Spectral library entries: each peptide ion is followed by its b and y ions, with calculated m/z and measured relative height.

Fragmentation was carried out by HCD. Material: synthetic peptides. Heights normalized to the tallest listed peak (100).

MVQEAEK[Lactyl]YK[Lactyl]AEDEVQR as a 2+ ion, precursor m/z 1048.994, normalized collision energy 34
[
175.119,36.1 y1
231.116,13.7 b2
303.178,15.3 y2
359.175,27.0 b3
402.246,16.8 y3
488.217,13.0 b4
531.289,40.9 y4
559.254,10.4 b5
646.315,26.3 y5
688.297,9.3 b6
775.358,28.9 y6
846.395,74.3 y7
869.910,4.7 y13^2
888.413,5.8 b7
933.939,3.2 y14^2
1046.511,78.1 y8
1051.476,2.7 b8
1209.575,100.0 y9
1409.691,50.4 y10
1538.733,41.4 y11
1609.770,34.9 y12
1738.813,22.1 y13
1866.872,4.8 y14
]

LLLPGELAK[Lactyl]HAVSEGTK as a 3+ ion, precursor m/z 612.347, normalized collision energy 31
[
147.113,6.9 y1
227.175,100.0 b2
248.160,3.9 y2
305.182,11.3 y3
340.259,7.7 b3
414.714,0.8 y8^2
434.225,5.2 y4
514.772,3.8 y9^2
521.257,12.0 y5
550.291,2.6 y10^2
606.833,4.9 y11^2
620.325,9.1 y6
623.376,0.4 b6
671.354,6.1 y12^2
691.362,11.7 y7
699.865,18.8 y13^2
701.409,0.2 b13^2
748.391,91.6 y14^2
804.933,13.0 y15^2
828.421,15.2 y8
861.475,0.3 y16^2
1028.537,8.9 y9
1099.574,9.0 y10
1212.658,1.4 y11
1341.701,0.4 y12
1398.722,2.7 y13
]

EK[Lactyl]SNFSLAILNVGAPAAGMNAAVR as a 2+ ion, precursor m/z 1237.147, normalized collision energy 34
[
175.119,25.8 y1
274.187,5.5 y2
330.166,16.8 b2
345.224,5.0 y3
416.262,8.0 y4
530.305,8.8 y5
531.241,6.8 b4
678.309,8.7 b5
718.366,13.7 y7
789.404,6.6 y8
807.430,7.6 b15^2
878.425,6.5 b7
949.463,7.4 b8
957.493,93.8 y10
1028.531,22.5 y11
1029.520,8.1 b20^2
1062.547,5.0 b9
1085.552,100.0 y12
1184.620,29.7 y13
1298.663,58.7 y14
1411.747,76.6 y15
1524.832,31.3 y16
1595.869,32.8 y17
1708.953,10.7 y18
1795.985,14.7 y19
]

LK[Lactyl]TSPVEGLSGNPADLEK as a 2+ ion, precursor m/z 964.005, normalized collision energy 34
[
147.113,87.1 y1
314.207,84.4 b2
389.239,16.7 y3
415.255,46.9 b3
504.266,18.8 y4
672.356,100.0 y6
786.399,18.1 y7
843.421,22.0 y8
930.453,29.8 y9
1100.558,40.3 y11
1229.601,34.3 y12
1425.722,37.5 y14
]

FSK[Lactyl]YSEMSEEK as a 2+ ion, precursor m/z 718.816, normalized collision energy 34
[
147.113,23.7 y1
235.108,8.5 b2
276.155,16.0 y2
405.198,5.4 y3
435.224,16.5 b3
492.230,29.7 y4
601.766,8.4 y9^2
623.271,21.1 y5
752.313,16.6 y6
839.345,84.6 y7
1002.408,100.0 y8
1202.525,23.5 y9
1289.557,15.7 y10
]

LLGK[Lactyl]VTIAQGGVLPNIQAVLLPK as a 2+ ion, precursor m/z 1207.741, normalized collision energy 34
[
147.113,17.7 y1
227.175,25.8 b2
244.166,100.0 y2
284.197,19.0 b3
357.250,19.4 y3
470.334,14.7 y4
484.313,62.9 b4
583.381,20.9 b5
640.439,19.0 y6
684.429,23.9 b6
768.498,10.5 y7
881.582,12.8 y8
1092.678,71.1 y10
1205.762,21.7 y11
1418.873,53.3 y14
1419.857,29.8 b14
1617.969,31.1 y16
]

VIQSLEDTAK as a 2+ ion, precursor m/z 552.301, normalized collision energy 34
[
147.113,35.0 y1
213.160,36.3 b2
218.150,16.7 y2
319.198,32.3 y3
338.679,4.3 y6^2
341.218,6.7 b3
434.225,37.0 y4
502.767,9.2 y9^2
563.267,43.9 y5
676.351,29.4 y6
763.383,100.0 y7
891.442,83.4 y8
1004.526,33.7 y9
]

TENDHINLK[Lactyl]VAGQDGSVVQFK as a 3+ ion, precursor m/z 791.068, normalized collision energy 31
[
147.113,51.2 y1
231.098,15.8 b2
261.158,21.4 y4^2
294.181,49.4 y2
345.140,3.1 b3
355.659,3.0 b6^2
412.680,8.9 b7^2
422.240,52.3 y3
504.261,1.9 y9^2
521.308,29.8 y4
532.772,10.3 y10^2
568.291,15.2 y11^2
569.280,57.6 b9^2
597.226,3.8 b5
618.815,10.2 b10^2
620.377,22.5 y5
654.333,4.4 b11^2
707.409,16.5 y6
710.310,48.3 b6
764.430,62.7 y7
774.425,6.5 y14^2
824.353,47.6 b7
876.413,5.7 b16^2
879.457,63.1 y8
937.437,69.8 b8
1007.516,26.8 y9
1039.511,8.1 b19^2
1064.537,100.0 y10
1071.053,6.9 y19^2
1135.574,63.3 y11
1137.553,61.2 b9
1234.643,8.7 y12
1236.622,24.9 b10
1307.659,12.2 b11
1607.766,2.5 b14
]

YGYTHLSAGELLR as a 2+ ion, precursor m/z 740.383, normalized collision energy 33
[
175.119,23.1 y1
221.092,6.9 b2
288.203,5.1 y2
384.155,6.3 b3
401.287,6.6 y3
485.203,3.8 b4
498.285,25.3 y9^2
530.330,1.4 y4
540.243,1.2 b10^2
548.809,11.0 y10^2
587.351,14.2 y5
622.262,15.0 b5
630.341,4.4 y11^2
658.388,16.5 y6
658.852,9.0 y12^2
735.346,15.0 b6
745.420,100.0 y7
822.378,3.8 b7
858.504,78.4 y8
893.415,2.4 b8
995.563,41.8 y9
1079.479,4.0 b10
1096.611,14.8 y10
1192.563,3.2 b11
1259.674,1.8 y11
1305.647,1.7 b12
]